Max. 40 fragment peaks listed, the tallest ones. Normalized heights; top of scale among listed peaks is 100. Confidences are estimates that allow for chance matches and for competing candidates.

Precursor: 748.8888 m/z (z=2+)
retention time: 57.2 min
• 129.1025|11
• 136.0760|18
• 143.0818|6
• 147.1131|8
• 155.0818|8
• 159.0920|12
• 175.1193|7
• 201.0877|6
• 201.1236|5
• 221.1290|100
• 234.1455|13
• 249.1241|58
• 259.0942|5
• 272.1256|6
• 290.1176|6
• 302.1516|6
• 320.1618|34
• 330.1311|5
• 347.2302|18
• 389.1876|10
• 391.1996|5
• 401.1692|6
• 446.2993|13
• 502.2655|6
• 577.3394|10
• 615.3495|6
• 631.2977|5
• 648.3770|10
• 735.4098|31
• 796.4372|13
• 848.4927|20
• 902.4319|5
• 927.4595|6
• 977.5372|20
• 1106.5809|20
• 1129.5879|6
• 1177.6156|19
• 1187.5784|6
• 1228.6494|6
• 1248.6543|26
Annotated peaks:
129.1025 → y1-18
143.0818 → int(AA)
147.1131 → y1
201.0877 → int(AE)
201.1236 → int(IS)
221.1290 → a2
234.1455 → y2
249.1241 → b2
259.0942 → int(EE)
272.1256 → int(AAE)
290.1176 → int(SAM)
302.1516 → b3-18
320.1618 → b3
330.1311 → int(AEE)
347.2302 → y3
389.1876 → int(SAMV)
391.1996 → b4
401.1692 → int(AAEE)
446.2993 → y4
577.3394 → y5
648.3770 → y6
735.4098 → y7
848.4927 → y8
902.4319 → b9-18
977.5372 → y9
1106.5809 → y10
1177.6156 → y11
1248.6543 → y12
Sequence: TFAAEEISAMVLSK
Match confidence: 99%
Next best: nothing close
Mods: none; Precursor mass error: +2.5 ppm; Matched intensity: 83%; Backbone bonds with an ion: 12 of 13; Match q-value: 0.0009; Order not fixed by the main ion series: T1-F2

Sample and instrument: Sample details: organism: Pseudodiploria clivosa; material: coral nubbin (tissue with skeleton). Proteolytic enzyme: trypsin. The spectra were recorded on Orbitrap Fusion Lumos.